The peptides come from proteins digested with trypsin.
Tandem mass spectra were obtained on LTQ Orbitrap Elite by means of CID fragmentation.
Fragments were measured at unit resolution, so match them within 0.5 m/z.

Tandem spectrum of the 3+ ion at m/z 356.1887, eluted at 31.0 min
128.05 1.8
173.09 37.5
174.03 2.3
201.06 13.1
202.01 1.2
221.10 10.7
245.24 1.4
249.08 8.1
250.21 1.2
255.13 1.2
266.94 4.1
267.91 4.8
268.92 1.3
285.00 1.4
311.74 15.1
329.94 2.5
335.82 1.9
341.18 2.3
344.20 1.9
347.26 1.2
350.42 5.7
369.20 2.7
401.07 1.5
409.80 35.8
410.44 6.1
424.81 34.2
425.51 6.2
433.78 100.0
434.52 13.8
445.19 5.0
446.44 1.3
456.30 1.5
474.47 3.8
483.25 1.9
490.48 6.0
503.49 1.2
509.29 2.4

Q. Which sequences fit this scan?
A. {"SIEDLPQHK": "firm, 99%"}

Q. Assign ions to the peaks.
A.
* 173.09 = a2
* 201.06 = b2
* 311.74 = y5^2
* 329.94 = b3
* 369.20 = y6^2
* 424.81 = y7-H2O^2
* 433.78 = y7^2
* 445.19 = b4
* 490.48 = y8^2
* 509.29 = y4

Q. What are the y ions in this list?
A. y4, y5, y6, y7 and y8.

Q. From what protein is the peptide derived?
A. Inorganic pyrophosphatase (ppa, A0A7V9Z377), residues 112 to 120.

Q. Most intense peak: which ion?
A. The ion observed at m/z 433.78 is y7^2. It represents the last 7 residues (EDLPQHK), charge 2+.